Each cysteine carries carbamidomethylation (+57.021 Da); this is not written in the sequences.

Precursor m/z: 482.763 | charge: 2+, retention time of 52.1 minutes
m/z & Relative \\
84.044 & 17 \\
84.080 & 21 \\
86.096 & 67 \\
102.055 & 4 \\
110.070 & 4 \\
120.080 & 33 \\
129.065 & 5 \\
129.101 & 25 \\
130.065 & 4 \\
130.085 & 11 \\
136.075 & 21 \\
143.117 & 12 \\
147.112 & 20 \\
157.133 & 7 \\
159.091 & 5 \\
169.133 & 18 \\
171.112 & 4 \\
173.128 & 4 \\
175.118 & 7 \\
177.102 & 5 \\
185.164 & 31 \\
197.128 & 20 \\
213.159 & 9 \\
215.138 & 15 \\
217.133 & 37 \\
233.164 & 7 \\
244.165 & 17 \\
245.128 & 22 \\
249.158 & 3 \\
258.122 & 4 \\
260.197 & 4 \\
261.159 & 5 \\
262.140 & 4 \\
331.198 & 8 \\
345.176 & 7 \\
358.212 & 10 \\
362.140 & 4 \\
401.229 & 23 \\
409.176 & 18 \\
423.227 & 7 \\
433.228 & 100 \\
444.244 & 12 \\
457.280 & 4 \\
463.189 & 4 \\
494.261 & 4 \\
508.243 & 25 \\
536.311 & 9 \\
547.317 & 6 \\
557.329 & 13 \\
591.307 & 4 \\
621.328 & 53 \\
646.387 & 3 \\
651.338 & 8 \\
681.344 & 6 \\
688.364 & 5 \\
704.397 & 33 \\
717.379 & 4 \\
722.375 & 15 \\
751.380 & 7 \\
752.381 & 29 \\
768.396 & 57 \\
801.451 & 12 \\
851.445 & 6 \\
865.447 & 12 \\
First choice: VPFLVM[Oxidation]DK 99%
Molecular formula: C45H73N9O12S
Calculated monoisotopic mass: 963.5099 Da
Bonds covered: 7 of 7
Neutral mass: 963.511 Da
Residues the ladder does not order: none
Fragment ions: 147.11 is y1, 262.14 is y2, 409.18 is y3, 508.24 is y4, 621.33 is y5, 768.40 is y6, 865.45 is y7, 433.23 is y7(2+), 197.13 is b2, 457.28 is b4, 129.10 is y1-H2O, 130.09 is y1-NH3, 345.18 is y3-CH4SO, 444.24 is y4-CH4SO, 557.33 is y5-CH4SO, 704.40 is y6-CH4SO, 801.45 is y7-CH4SO, 401.23 is y7-CH4SO(2+), 169.13 is a2, 185.16 is internal LV-CO, 213.16 is internal LV, 217.13 is internal PF-CO, 233.16 is internal FL-CO, 245.13 is internal PF, 261.16 is internal FL, 358.21 is internal PFL, 362.14 is internal VM[Oxidation]D, 84.08 is K-NH3 immonium, 86.10 is L/I immonium, 120.08 is F immonium

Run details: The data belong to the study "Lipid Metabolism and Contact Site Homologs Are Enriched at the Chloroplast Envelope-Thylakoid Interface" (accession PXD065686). The sample material stems from Lathyrus oleraceus. Recorded for this sample: material: chloroplast membrane fraction; extract: sucrose gradient membrane fraction, in-gel tryptic digest. Proteolysis: trypsin. Instrument | Orbitrap Eclipse.